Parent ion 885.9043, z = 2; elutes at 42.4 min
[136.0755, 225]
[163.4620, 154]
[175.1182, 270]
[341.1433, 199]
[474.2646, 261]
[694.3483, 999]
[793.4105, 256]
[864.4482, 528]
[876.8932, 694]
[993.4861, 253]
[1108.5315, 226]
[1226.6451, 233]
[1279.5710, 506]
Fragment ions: 175.1182 = y1 +R | 474.2646 = y4 +LAD | 694.3483 = y6 +GY | 793.4105 = y7 +V | 864.4482 = y8 +A | 993.4861 = y9 +E | 1108.5315 = y10 +D | 1279.5710 = y12 +GN | 876.8932 = p-H2O^2 | 136.0755 = Imm-Y
Ranked matches: {"QTDFGNDEAVGYLADR": "very high, 99%"}
Calculated monoisotopic mass: 1769.7857 Da
Explained intensity: 88%
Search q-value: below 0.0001
Protein match: GTPase Obg (obgE, A0A9R0P366)
Taxon: Amycolatopsis mediterranei
Precursor neutral mass: 1769.794 Da
Order not fixed by the main ion series: Q1-F4, G5-N6, G11-Y12, L13-D15

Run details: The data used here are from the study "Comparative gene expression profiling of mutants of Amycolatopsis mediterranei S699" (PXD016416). The sample derives from Amycolatopsis mediterranei S699. Digestion: trypsin. Which instrument? Q Exactive.